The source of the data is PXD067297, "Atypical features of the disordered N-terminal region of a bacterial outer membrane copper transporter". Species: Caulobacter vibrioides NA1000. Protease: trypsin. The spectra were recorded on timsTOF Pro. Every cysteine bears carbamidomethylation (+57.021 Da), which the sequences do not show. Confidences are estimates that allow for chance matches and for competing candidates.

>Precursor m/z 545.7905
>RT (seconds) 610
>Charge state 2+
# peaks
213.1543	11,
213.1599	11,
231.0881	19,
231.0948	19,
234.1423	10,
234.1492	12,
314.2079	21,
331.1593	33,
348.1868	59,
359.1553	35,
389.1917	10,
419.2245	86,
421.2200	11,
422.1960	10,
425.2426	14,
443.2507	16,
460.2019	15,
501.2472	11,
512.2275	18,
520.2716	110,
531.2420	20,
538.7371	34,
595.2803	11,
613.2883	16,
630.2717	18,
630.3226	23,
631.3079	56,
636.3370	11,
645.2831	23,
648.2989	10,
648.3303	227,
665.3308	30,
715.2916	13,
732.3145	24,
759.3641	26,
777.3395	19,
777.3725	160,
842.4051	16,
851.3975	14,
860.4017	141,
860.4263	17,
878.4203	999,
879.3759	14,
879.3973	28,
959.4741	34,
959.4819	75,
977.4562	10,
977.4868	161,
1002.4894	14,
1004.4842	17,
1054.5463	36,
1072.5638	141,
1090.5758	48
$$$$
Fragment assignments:
- y(2) +SK, 234.1423
- y(3) +N, 348.1868
- y(4) +A, 419.2245
- y(5) +T, 520.2716
- y(6) +Q, 648.3303
- y(7) +E, 777.3725
- y(7)²⁺, 389.1917
- y(8) +T, 878.4203
- y(9) +V, 977.4868
- b(2) +IV, 213.1599
- b(3) +T, 314.2079
- b(4) +E, 443.2507
- y(3)-NH3, 331.1593
- y(6)-H2O, 630.3226
- y(6)-NH3, 631.3079
- y(7)-H2O, 759.3641
- y(8)-H2O, 860.4017
- y(9)-H2O, 959.4819
- b(4)-H2O, 425.2426
- precursor, 1090.5758
- internal TEQ, 359.1553
- internal TEQT, 460.2019
Hits: {"IVTEQTANSK": "99%"}
Modifications: none; Formula: C45H79N13O18; Monoisotopic mass: 1089.5666 Da; Mass error: -0.1 ppm; Cleavages seen: 8 of 9; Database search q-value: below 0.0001; Precursor neutral mass: 1089.566 Da